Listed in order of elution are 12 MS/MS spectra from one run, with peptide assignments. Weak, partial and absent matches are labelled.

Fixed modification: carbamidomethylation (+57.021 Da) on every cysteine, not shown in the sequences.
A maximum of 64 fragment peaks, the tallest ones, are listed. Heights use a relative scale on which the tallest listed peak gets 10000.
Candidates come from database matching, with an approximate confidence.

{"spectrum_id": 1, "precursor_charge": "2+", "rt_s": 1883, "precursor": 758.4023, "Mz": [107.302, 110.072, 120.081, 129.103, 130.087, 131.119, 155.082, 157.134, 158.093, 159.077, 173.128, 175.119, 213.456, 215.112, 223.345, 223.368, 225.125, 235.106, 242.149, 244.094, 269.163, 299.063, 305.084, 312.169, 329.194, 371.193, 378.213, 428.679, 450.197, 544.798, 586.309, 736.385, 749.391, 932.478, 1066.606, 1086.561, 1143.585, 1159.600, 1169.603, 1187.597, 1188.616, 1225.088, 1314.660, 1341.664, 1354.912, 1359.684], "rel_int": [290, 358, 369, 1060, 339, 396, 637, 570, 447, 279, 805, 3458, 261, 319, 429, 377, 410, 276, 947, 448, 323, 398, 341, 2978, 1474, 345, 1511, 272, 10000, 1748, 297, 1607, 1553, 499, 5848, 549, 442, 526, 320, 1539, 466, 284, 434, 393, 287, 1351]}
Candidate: no peptide assigned

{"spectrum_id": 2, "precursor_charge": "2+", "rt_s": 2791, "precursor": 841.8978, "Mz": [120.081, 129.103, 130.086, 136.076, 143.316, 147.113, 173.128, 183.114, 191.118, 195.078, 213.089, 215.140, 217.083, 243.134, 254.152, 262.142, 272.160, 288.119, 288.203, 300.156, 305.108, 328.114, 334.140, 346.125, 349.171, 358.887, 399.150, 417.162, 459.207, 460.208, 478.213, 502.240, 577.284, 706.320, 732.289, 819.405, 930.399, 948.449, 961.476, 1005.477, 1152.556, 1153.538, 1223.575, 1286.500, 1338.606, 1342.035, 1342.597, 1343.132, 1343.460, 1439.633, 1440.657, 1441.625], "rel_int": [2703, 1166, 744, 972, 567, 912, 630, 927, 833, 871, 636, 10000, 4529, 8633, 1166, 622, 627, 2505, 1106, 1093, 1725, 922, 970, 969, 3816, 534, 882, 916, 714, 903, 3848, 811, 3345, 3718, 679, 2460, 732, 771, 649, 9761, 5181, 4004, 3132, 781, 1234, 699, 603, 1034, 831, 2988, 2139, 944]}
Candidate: IETDAFGEIEVESDK with an M+1 precursor, probability 0.99
Ion assignments:
147.11,y1
262.14,y2
349.17,y3
478.21,y4
577.28,y5
706.32,y6
819.41,y7
948.45,y8
1005.48,y9
1152.56,y10
1223.58,y11
1338.61,y12
1439.63,y13
243.13,b2
459.21,b4
129.10,y1-H2O
130.09,y1-NH3
460.21,y4-H2O
215.14,a2
217.08,int. TD
288.12,int. TDA
300.16,int. GEI
328.11,int. ETD-H2O
334.14,int. DAF
346.13,int. ETD
417.16,int. ETDA
120.08,Imm-F

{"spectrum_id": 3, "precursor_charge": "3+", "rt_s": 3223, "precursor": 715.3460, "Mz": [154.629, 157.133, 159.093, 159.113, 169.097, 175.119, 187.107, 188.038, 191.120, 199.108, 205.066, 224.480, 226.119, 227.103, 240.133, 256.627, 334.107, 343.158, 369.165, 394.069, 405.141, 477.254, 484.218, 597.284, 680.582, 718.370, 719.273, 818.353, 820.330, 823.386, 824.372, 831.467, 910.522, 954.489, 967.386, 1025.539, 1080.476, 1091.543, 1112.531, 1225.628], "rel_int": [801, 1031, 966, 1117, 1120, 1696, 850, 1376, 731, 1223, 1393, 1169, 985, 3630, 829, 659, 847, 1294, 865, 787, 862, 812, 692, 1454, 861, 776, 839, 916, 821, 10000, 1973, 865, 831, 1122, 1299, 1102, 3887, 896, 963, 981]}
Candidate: (fo)-DYFGAHTFLIKPEYASEK, probability 0.30
Ion assignments:
597.28,y5
823.39,y7
719.27,b6
820.33,b7
967.39,b8
1080.48,b9

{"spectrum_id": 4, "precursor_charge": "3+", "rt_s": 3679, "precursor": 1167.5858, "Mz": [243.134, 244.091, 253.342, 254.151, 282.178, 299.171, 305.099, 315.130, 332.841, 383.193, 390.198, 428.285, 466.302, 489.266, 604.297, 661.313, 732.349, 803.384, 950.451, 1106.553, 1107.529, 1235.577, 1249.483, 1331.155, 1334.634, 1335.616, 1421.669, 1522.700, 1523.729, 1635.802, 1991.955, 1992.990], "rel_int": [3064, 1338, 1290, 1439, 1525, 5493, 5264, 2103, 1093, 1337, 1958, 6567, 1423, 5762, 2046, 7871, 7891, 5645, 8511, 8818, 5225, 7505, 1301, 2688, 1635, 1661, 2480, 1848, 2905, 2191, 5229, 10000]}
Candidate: GQLETDSEGYVVTKPGTTLTSVEGVFAAGDVQDK with an M+2 precursor, probability 0.90
Ion assignments:
390.20,y3
489.27,y4
604.30,y5
661.31,y6
732.35,y7
803.38,y8
950.45,y9
1106.55,y11
1235.58,y12
1334.63,y13
1421.67,y14
1522.70,y15
1635.80,y16
1991.96,y20
299.17,b3
243.13,int. LE
244.09,int. QD
315.13,int. AAGD
428.29,int. VVTK

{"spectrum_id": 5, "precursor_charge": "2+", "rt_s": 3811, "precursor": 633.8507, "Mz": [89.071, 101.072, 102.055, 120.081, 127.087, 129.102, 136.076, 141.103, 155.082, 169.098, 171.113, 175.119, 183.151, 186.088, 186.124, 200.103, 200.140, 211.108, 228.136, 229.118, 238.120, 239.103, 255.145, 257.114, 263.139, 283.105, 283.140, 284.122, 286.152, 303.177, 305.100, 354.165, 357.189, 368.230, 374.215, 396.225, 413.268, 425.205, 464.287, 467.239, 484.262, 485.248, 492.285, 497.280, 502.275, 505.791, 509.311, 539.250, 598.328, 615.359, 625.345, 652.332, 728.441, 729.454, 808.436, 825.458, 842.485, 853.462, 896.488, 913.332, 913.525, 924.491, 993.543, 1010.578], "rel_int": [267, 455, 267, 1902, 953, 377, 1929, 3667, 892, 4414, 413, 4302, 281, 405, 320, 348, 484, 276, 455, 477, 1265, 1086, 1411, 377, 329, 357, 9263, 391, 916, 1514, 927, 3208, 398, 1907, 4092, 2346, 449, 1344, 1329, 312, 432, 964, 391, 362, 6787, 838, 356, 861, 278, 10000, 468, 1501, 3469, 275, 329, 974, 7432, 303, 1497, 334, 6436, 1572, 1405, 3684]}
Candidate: (fo)-DLPANLLQAQR, probability 0.90
Ion assignments:
175.12,y1
303.18,y2
374.22,y3
502.28,y4
615.36,y5
728.44,y6
842.49,y7
913.53,y8
1010.58,y9
505.79,y9^2+
257.11,b2
354.17,b3
425.21,b4
539.25,b5
652.33,b6
286.15,y2-NH3
357.19,y3-NH3
484.26,y4-H2O
485.25,y4-NH3
598.33,y5-NH3
825.46,y7-NH3
993.54,y9-NH3
497.28,y9-NH3^2+
239.10,b2-H2O
229.12,a2
141.10,int. PA-CO
169.10,int. PA
186.09,int. AN
200.10,int. QA
200.14,int. NL-CO
228.14,int. NL
283.14,int. PAN
396.23,int. LPAN
509.31,int. PANLL
101.07,Imm-Q

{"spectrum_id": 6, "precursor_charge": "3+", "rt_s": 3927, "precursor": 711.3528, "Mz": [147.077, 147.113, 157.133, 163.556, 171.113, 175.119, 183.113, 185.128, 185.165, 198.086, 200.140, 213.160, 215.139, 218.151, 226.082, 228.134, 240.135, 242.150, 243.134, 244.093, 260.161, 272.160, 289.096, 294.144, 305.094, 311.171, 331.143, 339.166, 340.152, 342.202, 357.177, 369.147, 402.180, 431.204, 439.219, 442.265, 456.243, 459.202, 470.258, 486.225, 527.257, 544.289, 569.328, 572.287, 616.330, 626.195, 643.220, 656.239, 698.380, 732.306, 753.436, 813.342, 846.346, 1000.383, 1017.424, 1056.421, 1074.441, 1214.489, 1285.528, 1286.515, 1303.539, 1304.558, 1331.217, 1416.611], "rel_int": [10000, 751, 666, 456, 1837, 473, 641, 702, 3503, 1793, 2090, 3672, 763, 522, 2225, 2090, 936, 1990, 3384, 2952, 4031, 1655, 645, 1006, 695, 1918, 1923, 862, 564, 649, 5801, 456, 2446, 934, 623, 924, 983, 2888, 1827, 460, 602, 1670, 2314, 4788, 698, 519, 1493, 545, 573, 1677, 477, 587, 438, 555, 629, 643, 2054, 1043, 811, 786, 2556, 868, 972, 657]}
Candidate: IGCAGICNGGGGASAIVIENLQ with an M+1 precursor, probability 0.99
Ion assignments:
147.08,y1
260.16,y2
616.33,y5
171.11,b2
331.14,b3
402.18,b4
459.20,b5
572.29,b6
732.31,b7
846.35,b8
1017.42,b11
1074.44,b12
1303.54,b15
242.15,y2-H2O
243.13,y2-NH3
357.18,y3-NH3
486.23,y4-NH3
698.38,y6-NH3
1000.38,b11-NH3
1056.42,b12-H2O
1214.49,b14-H2O
1285.53,b15-H2O
1286.52,b15-NH3
431.20,a5
544.29,a6
157.13,int. AI-CO
185.13,int. AI
185.17,int. IV-CO
200.14,int. NL-CO
213.16,int. IV
226.08,int. EN-H2O
228.13,int. NL
244.09,int. EN
272.16,int. SAI
289.10,int. GCA
342.20,int. VIE
456.24,int. VIEN
470.26,int. IENL

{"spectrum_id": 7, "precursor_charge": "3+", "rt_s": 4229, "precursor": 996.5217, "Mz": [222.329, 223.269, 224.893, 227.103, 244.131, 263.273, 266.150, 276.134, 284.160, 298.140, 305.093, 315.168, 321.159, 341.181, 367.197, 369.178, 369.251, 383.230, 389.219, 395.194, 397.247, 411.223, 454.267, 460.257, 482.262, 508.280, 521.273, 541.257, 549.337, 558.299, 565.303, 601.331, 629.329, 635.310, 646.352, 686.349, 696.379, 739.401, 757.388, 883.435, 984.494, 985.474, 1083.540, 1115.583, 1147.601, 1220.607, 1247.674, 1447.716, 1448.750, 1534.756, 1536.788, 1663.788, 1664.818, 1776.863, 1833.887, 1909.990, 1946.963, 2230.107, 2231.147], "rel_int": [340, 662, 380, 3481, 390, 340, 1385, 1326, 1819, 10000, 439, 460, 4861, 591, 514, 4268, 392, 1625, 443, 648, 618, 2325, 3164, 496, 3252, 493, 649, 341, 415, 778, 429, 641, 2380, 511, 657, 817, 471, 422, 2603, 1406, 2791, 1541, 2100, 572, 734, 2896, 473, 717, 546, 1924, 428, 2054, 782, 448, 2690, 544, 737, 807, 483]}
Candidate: APEALFQPSVLGLESGGIHVTTFNS(fo)IM(ox)K, probability 0.20; else APEALFQPSVLGLESGGIHVTTFNSIM(ox)K(fo), probability 0.05; else APEALFQPSVLGLESGGIHVT(fo)TFNSIM(ox)K, probability 0.05; else APEALFQPSVLGLESGGIHVTT(fo)FNSIM(ox)K, probability 0.05
Ion assignments (top candidate):
985.47,y8
1664.82,y15
2231.15,y21
298.14,b3
369.18,b4
482.26,b5
629.33,b6
757.39,b7
341.18,a4
454.27,a5
601.33,a6
266.15,int. PSV-H2O
284.16,int. PSV
315.17,int. SGGI
389.22,int. LFQ
397.25,int. PSVL
411.22,int. PEAL
460.26,int. ALFQ
686.35,int. PEALFQ

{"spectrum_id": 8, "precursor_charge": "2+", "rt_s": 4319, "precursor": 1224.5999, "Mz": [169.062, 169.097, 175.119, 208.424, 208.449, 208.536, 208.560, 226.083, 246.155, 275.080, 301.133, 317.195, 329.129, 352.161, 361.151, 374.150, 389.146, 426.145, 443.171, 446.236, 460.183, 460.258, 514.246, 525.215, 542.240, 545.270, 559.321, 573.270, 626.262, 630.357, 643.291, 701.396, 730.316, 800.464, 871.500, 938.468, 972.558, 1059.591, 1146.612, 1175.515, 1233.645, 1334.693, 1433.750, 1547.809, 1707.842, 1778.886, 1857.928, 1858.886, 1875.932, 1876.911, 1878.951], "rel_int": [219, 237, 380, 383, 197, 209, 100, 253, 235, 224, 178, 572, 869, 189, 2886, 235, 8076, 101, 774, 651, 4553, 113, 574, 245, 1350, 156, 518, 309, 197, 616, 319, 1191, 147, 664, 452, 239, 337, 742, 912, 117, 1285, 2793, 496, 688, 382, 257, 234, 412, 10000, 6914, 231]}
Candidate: AN(-nh3)GYAIPACNVTSSSTAVAALEAAR, probability 0.70
Ion assignments:
175.12,y1
246.16,y2
317.20,y3
446.24,y4
559.32,y5
630.36,y6
701.40,y7
800.46,y8
871.50,y9
972.56,y10
1059.59,y11
1146.61,y12
1233.65,y13
1334.69,y14
1433.75,y15
1547.81,y16
1707.84,y17
1778.89,y18
1875.93,y19
938.47,y19^2+
169.06,b2
226.08,b3
389.15,b4
460.18,b5
573.27,b6
1857.93,y19-H2O
1858.89,y19-NH3
361.15,a4
545.27,a6
169.10,int. PA
275.08,int. CN
329.13,int. PAC
374.15,int. CNV
443.17,int. PACN
542.24,int. PACNV
643.29,int. PACNVT

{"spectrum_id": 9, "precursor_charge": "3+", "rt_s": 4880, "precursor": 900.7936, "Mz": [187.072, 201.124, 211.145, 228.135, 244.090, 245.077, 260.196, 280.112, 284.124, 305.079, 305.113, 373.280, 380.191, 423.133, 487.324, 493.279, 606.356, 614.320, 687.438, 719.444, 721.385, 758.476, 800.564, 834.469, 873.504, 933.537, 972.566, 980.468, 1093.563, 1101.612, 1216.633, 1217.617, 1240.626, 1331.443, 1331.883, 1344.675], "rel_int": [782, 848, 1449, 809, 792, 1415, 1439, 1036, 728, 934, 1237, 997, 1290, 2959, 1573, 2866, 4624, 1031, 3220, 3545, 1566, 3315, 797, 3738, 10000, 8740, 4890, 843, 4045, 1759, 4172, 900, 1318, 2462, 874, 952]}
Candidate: LPPGQLLDVCFDGADEVDASLNLIK with an M+1 precursor, probability 0.98
Ion assignments:
260.20,y2
373.28,y3
487.32,y4
687.44,y6
758.48,y7
873.50,y8
972.57,y9
1101.61,y10
1216.63,y11
1344.68,y13
211.15,b2
493.28,b5
606.36,b6
719.44,b7
834.47,b8
933.54,b9
1093.56,b10
1240.63,b11
187.07,int. AD
201.12,int. SL
228.14,int. LN
244.09,int. DGA
245.08,int. DE
380.19,int. PPGQ
423.13,int. CFD

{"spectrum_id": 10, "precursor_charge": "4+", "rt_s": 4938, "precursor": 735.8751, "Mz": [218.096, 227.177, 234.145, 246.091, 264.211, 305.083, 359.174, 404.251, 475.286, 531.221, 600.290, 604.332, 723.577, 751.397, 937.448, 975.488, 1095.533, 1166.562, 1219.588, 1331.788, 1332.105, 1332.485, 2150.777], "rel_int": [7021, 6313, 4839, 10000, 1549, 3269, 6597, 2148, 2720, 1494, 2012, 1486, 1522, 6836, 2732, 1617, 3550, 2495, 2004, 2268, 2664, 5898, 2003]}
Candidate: NMITGTSQADCAILIIAAGTGEFEAGISK with an M+1 precursor, probability 0.90
Ion assignments:
234.15,y2
404.25,y4
475.29,y5
604.33,y6
751.40,y7
1095.53,y11
1166.56,y12
246.09,b2
359.17,b3
1219.59,y13-H2O
218.10,a2
227.18,int. IL

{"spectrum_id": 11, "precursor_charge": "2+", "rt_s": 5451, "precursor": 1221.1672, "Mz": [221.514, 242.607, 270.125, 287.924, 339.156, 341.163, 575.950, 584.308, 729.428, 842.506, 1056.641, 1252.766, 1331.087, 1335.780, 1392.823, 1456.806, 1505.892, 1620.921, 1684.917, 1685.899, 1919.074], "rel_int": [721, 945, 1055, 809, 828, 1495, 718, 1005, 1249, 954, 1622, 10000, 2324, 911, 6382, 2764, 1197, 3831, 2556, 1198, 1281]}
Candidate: WTAVNALDLGM(ox)PVTLIAEAVLAR with an M+1 precursor, probability 0.55; else WTAVN(deam)ALDLGM(ox)PVTLIAEAVLAR, probability 0.30
Ion assignments (top candidate):
729.43,y7
842.51,y8
1056.64,y10
1252.77,y12
1456.81,y14
1684.92,y16
1392.82,y14-CH4SO
1505.89,y15-CH4SO
1620.92,y16-CH4SO
270.13,b2-H2O
341.16,b3-H2O

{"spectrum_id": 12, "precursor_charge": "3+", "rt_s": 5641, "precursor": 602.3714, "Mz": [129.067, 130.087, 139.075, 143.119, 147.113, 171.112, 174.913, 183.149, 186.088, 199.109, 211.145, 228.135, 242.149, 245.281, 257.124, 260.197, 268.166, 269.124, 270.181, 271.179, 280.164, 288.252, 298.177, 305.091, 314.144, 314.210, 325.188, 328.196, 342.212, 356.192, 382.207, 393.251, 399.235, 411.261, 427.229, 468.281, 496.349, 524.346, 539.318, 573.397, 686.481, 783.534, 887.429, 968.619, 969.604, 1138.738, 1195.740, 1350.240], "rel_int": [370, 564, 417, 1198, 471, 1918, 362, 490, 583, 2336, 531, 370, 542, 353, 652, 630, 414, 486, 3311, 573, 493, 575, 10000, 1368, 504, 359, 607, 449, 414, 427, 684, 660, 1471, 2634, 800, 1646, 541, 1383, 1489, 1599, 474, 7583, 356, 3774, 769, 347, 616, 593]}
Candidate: (fo)-VAVLGAAGGIGQPLSLLLK, probability 0.85
Ion assignments:
147.11,y1
260.20,y2
573.40,y5
686.48,y6
783.53,y7
968.62,y9
1195.74,y12
199.11,b2
298.18,b3
411.26,b4
468.28,b5
539.32,b6
130.09,y1-NH3
280.16,b3-H2O
393.25,b4-H2O
171.11,a2
270.18,a3
129.07,int. GA
183.15,int. PL-CO
186.09,int. GQ
211.15,int. PL
228.14,int. GGI
242.15,int. LGA
257.12,int. GAAG
314.21,int. LSL
356.19,int. GIGQ
524.35,int. PLSLL

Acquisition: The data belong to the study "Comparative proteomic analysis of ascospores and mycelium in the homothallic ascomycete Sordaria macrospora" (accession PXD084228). Species of origin: Sordaria macrospora. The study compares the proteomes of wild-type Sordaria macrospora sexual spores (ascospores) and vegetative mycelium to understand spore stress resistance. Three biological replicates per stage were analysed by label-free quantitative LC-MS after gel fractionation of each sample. Experimental condition: genotype: wild type; medium: SWG medium. Proteins were proteolysed with trypsin. The fragmentation method was HCD, and the measurements were made on Q Exactive HF.